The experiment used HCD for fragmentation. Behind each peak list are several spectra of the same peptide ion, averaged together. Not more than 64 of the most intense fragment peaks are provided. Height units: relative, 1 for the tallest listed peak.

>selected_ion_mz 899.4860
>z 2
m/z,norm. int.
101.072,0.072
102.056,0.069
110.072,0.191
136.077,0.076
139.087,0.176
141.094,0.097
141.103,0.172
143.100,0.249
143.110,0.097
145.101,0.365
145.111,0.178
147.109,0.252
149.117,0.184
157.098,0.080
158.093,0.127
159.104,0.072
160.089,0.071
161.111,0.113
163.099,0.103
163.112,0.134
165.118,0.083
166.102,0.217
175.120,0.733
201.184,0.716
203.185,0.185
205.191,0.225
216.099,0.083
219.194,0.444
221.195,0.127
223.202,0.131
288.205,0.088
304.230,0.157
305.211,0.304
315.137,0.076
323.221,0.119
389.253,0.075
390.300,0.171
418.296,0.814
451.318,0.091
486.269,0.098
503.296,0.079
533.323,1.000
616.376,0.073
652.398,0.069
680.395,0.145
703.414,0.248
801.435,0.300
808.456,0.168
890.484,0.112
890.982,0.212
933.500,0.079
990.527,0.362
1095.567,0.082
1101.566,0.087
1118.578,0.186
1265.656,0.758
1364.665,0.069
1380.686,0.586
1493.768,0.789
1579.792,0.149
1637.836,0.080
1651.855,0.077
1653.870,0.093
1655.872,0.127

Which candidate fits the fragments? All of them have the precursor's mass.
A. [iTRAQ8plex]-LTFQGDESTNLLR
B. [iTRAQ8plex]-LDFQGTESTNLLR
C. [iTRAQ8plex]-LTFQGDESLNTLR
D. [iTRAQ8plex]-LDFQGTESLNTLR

D fits best.

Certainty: very high
Marked peaks: y1 +R 175.120 | y2 +L 288.205 | y3 +T 389.253 | y4 +N 503.296 | y5 +L 616.376 | y6 +S 703.414 | y8 +TE 933.500 | y9 +G 990.527 | y10 +Q 1118.578 | y11 +F 1265.656 | y12 +D 1380.686 | b1 +[iTRAQ8plex]-L 418.296 | b2 +D 533.323 | b3 +F 680.395 | b4 +Q 808.456 | b7 +GTE 1095.567 | y1-NH3 158.093 | y4-NH3 486.269 | y10-NH3 1101.566 | a1 390.300 | a3 652.398 | prec-H2O 2+ 890.484 | prec-NH3 2+ 890.982 | int NT 216.099 | Q immonium 101.072 | E immonium 102.056 | tag ion 305.211